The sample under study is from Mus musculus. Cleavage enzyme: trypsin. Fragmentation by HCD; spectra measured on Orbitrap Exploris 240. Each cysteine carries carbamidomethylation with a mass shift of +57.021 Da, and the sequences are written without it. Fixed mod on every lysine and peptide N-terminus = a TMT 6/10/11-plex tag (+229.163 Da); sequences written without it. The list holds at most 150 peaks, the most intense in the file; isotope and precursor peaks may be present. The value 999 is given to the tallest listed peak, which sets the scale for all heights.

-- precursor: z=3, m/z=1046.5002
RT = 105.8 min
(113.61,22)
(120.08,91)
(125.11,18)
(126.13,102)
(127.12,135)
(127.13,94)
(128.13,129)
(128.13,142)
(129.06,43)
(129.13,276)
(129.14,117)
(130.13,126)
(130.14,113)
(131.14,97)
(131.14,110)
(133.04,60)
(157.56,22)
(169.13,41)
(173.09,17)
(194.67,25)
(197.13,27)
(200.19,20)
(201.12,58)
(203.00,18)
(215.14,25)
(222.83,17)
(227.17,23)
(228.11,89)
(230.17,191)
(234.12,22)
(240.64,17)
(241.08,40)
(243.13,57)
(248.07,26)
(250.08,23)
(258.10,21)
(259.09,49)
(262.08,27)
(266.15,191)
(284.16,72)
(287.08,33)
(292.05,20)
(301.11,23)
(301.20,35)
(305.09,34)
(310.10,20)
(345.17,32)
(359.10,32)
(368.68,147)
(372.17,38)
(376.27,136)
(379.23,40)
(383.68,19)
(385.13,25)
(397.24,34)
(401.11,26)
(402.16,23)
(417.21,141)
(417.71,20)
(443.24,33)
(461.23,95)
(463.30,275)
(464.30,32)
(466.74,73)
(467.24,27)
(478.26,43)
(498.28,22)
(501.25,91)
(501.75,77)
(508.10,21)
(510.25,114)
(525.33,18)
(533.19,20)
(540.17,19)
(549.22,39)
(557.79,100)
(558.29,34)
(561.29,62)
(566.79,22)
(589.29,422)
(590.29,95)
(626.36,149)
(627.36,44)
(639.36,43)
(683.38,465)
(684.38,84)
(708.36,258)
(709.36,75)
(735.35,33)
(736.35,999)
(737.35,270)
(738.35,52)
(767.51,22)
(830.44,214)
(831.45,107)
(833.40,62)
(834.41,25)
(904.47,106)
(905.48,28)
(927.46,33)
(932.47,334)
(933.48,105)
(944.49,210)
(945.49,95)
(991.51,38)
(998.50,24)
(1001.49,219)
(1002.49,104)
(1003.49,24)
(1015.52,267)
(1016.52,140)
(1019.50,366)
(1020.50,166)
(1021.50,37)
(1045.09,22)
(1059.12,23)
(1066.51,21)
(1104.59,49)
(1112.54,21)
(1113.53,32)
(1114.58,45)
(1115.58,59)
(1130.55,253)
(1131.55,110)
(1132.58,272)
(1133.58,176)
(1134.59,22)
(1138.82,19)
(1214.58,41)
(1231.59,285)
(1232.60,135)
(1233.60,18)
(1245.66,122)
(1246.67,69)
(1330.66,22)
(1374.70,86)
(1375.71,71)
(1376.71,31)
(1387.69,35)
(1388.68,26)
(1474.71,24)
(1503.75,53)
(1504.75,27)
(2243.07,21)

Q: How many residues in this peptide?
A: Peptide length = 24 residues.

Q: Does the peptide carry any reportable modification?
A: The answer is no.

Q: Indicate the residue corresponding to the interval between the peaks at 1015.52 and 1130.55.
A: The separation is 115.03, consistent with aspartate (D) at residue mass 115.03.

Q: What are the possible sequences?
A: ACQFPVSLLEECSGVTDANFGYSK (0.99)

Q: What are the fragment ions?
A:
120.08 imm. F
126.13 reporter ion
127.12 reporter ion
127.13 reporter ion
128.13 reporter ion
128.13 reporter ion
129.13 reporter ion
129.14 reporter ion
130.13 reporter ion
130.14 reporter ion
131.14 reporter ion
131.14 reporter ion
133.04 imm. C(cam)
169.13 internal PV-CO
197.13 internal PV
201.12 internal SL
215.14 internal LE-CO
227.17 internal LL
230.17 intact tag
241.08 internal EE-H2O
243.13 internal LE
248.07 internal CS
259.09 internal EE
266.15 internal PVS-H2O
284.16 internal PVS
287.08 internal CSG-H2O
301.11 internal DAN
301.20 b1
305.09 internal CSG
345.17 internal SGVT
372.17 internal LEE
376.27 y1
397.24 internal PVSL
402.16 internal TDAN
443.24 internal SLLE
461.23 b2
463.30 y2
464.30 y2 isotope
561.29 a3
589.29 b3
590.29 b3 isotope
626.36 y3
627.36 y3 isotope
639.36 internal PVSLLE
683.38 y4
684.38 y4 isotope
708.36 a4
709.36 a4 isotope
736.35 b4
737.35 b4 isotope
738.35 b4 2nd isotope
830.44 y5
831.45 y5 isotope
833.40 b5
834.41 b5 isotope
904.47 a6
905.48 a6 isotope
927.46 y6-NH3
932.47 b6
933.48 b6 isotope
944.49 y6
945.49 y6 isotope
991.51 a7
998.50 y7-NH3
1001.49 b7-H2O
1002.49 b7-H2O isotope
1003.49 b7-H2O 2nd isotope
1015.52 y7
1016.52 y7 isotope
1019.50 b7
1020.50 b7 isotope
1021.50 b7 2nd isotope
1104.59 a8
1112.54 y8-H2O
1113.53 y8-NH3
1114.58 b8-H2O
1115.58 b8-H2O isotope
1130.55 y8
1131.55 y8 isotope
1132.58 b8
1133.58 b8 isotope
1134.59 b8 2nd isotope
1214.58 y9-NH3
1231.59 y9
1232.60 y9 isotope
1233.60 y9 2nd isotope
1245.66 b9
1246.67 b9 isotope
1330.66 y10
1374.70 b10
1375.71 b10 isotope
1376.71 b10 2nd isotope
1387.69 y11
1388.68 y11 isotope
1474.71 y12
1503.75 b11
1504.75 b11 isotope

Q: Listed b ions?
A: b1, b2, b3, b4, b5, b6, b7, b8, b9, b10 and b11.

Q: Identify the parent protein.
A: Sodium/potassium-transporting ATPase subunit beta-3 (Atp1b3, P97370), residues 143 to 166.